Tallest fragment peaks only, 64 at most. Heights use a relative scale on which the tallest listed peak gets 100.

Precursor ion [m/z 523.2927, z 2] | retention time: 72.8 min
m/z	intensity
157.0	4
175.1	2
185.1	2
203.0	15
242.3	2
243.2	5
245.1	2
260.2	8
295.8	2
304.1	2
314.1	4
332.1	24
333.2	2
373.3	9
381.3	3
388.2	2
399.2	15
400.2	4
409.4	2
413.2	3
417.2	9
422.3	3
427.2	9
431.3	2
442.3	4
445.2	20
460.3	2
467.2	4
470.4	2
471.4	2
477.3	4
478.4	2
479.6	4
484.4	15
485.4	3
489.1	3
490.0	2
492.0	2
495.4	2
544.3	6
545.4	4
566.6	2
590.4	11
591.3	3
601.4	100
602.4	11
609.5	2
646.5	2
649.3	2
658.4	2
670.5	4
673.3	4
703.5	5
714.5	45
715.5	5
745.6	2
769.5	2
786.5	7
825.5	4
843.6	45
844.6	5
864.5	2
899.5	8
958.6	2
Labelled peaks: 260.2 y2, 373.3 y3, 601.4 y5, 714.5 y6, 843.6 y7, 422.3 y7^2+, 958.6 y8, 203.0 b2, 332.1 b3, 445.2 b4, 544.3 b5, 673.3 b6, 786.5 b7, 899.5 b8, 242.3 y2-18, 484.4 y4-18, 825.5 y7-18, 185.1 b2-18, 314.1 b3-18, 427.2 b4-18, 175.1 a2, 304.1 a3, 417.2 a4, 602.4 y5 isotope, 715.5 y6 isotope, 844.6 y7 isotope
Peptide: SDEIVEILK
Match confidence: very high
Chemical formula: C46H80N10O17
Calculated mass: 1044.5703 Da
Explained intensity: 75%
Bonds covered: 8 of 8
Taxon: Mesomycoplasma hyopneumoniae
Measured neutral mass: 1044.571 Da

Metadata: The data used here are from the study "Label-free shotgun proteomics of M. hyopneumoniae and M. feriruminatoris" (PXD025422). Organisms in this study: Mesomycoplasma hyopneumoniae 232 and Mycoplasma feriruminatoris. The sample: strain: 232; material: cells; medium: Hayflick medium without glucose with 0.5% sodium pyruvate; time: 48 h growth. The protease here was trypsin. MS2 spectra: CID, acquired on LTQ Orbitrap Velos. MS2 resolution: low (0.5 m/z tolerance).